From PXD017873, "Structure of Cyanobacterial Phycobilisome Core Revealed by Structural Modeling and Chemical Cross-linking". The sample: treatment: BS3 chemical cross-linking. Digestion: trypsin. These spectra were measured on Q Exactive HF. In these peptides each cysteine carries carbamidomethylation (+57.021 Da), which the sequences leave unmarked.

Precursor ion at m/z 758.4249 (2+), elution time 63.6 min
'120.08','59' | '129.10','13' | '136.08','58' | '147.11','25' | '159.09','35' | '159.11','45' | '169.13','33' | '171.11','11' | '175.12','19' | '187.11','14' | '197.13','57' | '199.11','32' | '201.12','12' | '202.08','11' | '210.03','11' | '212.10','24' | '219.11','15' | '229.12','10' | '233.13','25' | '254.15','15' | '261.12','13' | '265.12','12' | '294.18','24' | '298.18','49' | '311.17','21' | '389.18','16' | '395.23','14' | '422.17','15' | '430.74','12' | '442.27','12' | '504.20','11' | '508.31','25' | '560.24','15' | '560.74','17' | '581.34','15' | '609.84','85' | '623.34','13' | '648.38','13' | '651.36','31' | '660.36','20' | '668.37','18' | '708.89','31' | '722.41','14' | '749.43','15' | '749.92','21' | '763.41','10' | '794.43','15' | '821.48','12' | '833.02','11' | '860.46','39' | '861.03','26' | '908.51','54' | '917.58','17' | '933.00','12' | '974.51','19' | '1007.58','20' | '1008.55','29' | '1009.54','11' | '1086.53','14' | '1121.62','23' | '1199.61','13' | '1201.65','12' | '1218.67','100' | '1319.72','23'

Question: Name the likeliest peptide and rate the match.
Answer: VPTPNVSVVDLTFK
Reliability: 99%
Close rivals: -

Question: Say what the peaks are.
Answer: {"1218.67": "y11", "609.84": "y11++", "120.08": "immonium F", "197.13": "b2", "908.51": "y8", "298.18": "b3", "159.11": "VS-CO internal", "169.13": "a2", "199.11": "PT internal", "651.36": "y12-H2O++", "708.89": "y13++", "147.11": "y1", "508.31": "y4", "294.18": "y2", "212.10": "PN internal", "1319.72": "y12", "1121.62": "b11", "311.17": "PNV internal", "749.92": "precursor-H2O++ isotope", "660.36": "y12++", "1007.58": "y9", "749.43": "precursor-H2O++", "187.11": "VS internal", "722.41": "y6", "395.23": "b4", "129.10": "y1-H2O", "623.34": "y5", "821.48": "y7", "201.12": "DL-CO internal", "1201.65": "y11-NH3", "171.11": "PT-CO internal", "229.12": "DL internal"}

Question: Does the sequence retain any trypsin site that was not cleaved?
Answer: None present.

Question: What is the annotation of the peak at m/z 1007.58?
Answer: The signal at m/z 1007.58 is annotated y9: the last 9 residues (VSVVDLTFK), charge 1+.

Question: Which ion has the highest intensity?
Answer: The annotation at m/z 1218.67 is y11, which stands for the last 11 residues (PNVSVVDLTFK), charge 1+.

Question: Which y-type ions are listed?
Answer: y1, y2, y4, y5, y6, y7, y8, y9, y11, y12 and y13.